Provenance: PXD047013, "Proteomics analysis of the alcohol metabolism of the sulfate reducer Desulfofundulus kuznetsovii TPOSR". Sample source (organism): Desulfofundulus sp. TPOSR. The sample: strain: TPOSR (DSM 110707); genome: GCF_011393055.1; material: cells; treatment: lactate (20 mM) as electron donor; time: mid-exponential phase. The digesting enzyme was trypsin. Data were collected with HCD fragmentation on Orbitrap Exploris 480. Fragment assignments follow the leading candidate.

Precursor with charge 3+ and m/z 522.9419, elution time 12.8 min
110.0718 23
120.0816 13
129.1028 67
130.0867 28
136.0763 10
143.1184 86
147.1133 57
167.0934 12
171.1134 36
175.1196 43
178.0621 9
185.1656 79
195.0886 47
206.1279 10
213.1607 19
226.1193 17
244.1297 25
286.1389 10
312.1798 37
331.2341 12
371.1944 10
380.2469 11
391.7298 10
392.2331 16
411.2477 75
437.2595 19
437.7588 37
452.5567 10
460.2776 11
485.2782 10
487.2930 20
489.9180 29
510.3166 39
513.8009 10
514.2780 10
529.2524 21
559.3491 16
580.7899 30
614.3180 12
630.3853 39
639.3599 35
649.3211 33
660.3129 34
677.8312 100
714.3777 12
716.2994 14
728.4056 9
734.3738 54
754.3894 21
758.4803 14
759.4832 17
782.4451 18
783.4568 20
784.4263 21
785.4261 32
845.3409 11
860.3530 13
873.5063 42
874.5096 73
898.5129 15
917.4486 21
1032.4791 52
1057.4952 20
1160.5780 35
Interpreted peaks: 175.1196 = y1+ +R; 312.1798 = y2+ +H; 411.2477 = y3+ +V; 206.1279 = y3++; 510.3166 = y4+ +V; 639.3599 = y5+ +E; 754.3894 = y6+ +D; 917.4486 = y7+ +Y; 1032.4791 = y8+ +D; 1160.5780 = y9+ +K; 580.7899 = y9++; 649.3211 = y10++ +H; 677.8312 = y11++ +G; 734.3738 = y12++ +L; 489.9180 = y12+++; 213.1607 = b2+ +VL; 1057.4952 = b9+; 529.2524 = b9++; 185.1656 = a2+; 167.0934 = int. GH-CO; 195.0886 = int. GH; 244.1297 = int. KD; 110.0718 = immonium H; 136.0763 = immonium Y
Interpretation: VLGHKDYDEVVHR (prob. 99%)
PTMs: none | Mass error: +5.6 ppm | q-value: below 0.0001 | From protein: Glutamate 5-kinase (proB, A0A1M6FHX1) | Order not fixed by the main ion series: none
Probable second peptide in the scan: AVDKAVEAIK/2 at m/z 522.31, with 147.1133 = y1+; 171.1134 = b2+; 286.1389 = b3+; 331.2341 = y3+; 460.2776 = y4+; 559.3491 = y5+; 630.3853 = y6+; 758.4803 = y7+; 784.4263 = b8+; 873.5063 = y8+